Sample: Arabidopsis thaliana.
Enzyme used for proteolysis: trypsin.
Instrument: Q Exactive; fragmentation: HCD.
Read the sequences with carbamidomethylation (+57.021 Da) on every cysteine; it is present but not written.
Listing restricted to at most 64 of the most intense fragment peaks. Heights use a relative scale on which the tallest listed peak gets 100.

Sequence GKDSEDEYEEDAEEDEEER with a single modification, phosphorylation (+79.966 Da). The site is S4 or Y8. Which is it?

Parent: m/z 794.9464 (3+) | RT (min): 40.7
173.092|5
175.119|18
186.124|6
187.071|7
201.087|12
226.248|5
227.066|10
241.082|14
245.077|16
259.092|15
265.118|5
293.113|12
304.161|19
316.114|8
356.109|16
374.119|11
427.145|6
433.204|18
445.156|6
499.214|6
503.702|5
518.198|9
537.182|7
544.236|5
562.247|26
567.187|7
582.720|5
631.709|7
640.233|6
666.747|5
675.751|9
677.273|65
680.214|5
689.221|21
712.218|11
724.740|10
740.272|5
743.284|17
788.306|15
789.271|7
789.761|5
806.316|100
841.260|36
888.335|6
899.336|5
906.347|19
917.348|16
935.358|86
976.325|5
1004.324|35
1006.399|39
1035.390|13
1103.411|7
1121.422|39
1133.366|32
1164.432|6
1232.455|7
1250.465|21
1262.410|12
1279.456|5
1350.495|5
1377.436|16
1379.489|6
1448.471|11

It is on S4, making the peptide GKDS[+79.9663]EDEYEEDAEEDEEER. b6 at 712.218 and b7 at 841.260 will fit S4 but will not fit Y8.

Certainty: confident, 99%
Peak labels:
* 173.092 = int AE-CO
* 175.119 = y1
* 186.124 = b2
* 187.071 = int DA
* 201.087 = int AE
* 227.066 = int ED-H2O
* 241.082 = int EE-H2O
* 245.077 = int ED
* 259.092 = int EE
* 265.118 = int EY-CO
* 293.113 = int EY
* 304.161 = y2
* 316.114 = int EDA
* 356.109 = int EDE-H2O
* 374.119 = int EDE
* 433.204 = y3
* 445.156 = int EEDA
* 499.214 = b5-H3PO4
* 503.702 = y8 2+
* 518.198 = b9-H3PO4 2+
* 537.182 = int EDEY
* 544.236 = y4-H2O
* 562.247 = y4
* 567.187 = b9 2+
* 582.720 = b10-H3PO4 2+
* 631.709 = b10 2+
* 640.233 = b11-H3PO4 2+
* 675.751 = b12-H3PO4 2+
* 677.273 = y5
* 680.214 = b11-H2O 2+
* 689.221 = b11 2+
* 712.218 = b6
* 724.740 = b12 2+
* 740.272 = b13-H3PO4 2+
* 743.284 = b7-H3PO4
* 788.306 = y6-H2O
* 806.316 = y6
* 841.260 = b7
* 906.347 = b8-H3PO4
* 917.348 = y7-H2O
* 935.358 = y7
* 976.325 = a8
* 1004.324 = b8
* 1006.399 = y8
* 1035.390 = b9-H3PO4
* 1103.411 = y9-H2O
* 1121.422 = y9
* 1133.366 = b9
* 1164.432 = b10-H3PO4
* 1232.455 = y10-H2O
* 1250.465 = y10
* 1262.410 = b10
* 1279.456 = b11-H3PO4
* 1350.495 = b12-H3PO4
* 1377.436 = b11
* 1448.471 = b12